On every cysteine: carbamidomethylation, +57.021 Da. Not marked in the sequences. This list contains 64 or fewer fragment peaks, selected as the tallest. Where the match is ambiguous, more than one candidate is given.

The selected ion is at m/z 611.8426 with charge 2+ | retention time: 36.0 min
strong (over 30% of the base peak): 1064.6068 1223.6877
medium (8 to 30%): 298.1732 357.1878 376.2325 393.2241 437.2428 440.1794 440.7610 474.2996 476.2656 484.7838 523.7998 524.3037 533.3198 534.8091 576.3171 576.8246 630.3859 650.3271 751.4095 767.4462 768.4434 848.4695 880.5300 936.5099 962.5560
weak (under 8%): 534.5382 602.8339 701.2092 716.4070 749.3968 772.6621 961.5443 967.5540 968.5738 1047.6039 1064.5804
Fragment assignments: 1064.6068: y10, 524.3037: y10-NH3^2+, 630.3859: y6, 523.7998: y10-H2O^2+, 576.3171: y11^2+, 474.2996: y4, 767.4462: y7, 650.3271: b7, 848.4695: b9, 393.2241: HGVV internal, 440.7610: y8^2+, 880.5300: y8, 602.8339: p-H2O^2+, 967.5540: y9, 749.3968: b8, 961.5443: b10, 1047.6039: y10-NH3
Candidate peptides:
1. ASPSLHGVVLDK: 99%
Mods: none; Calculated monoisotopic mass: 1221.6717 Da; Precursor error: -0.9 ppm; Share of listed intensity explained: 47%; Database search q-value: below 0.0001; Source protein: DNA-directed RNA polymerase subunit beta (rpoB, A5FIJ3); Location: 885-896; Precursor neutral mass: 1221.671 Da; Order not shown by the fragments: D11-K12

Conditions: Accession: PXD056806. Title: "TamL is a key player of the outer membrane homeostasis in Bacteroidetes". Sample species: Flavobacterium johnsoniae. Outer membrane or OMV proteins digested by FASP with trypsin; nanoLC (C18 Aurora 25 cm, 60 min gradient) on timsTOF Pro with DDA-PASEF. Sample conditions: medium: CYE medium. The sample was digested using trypsin. Mass spectrometer: timsTOF Pro.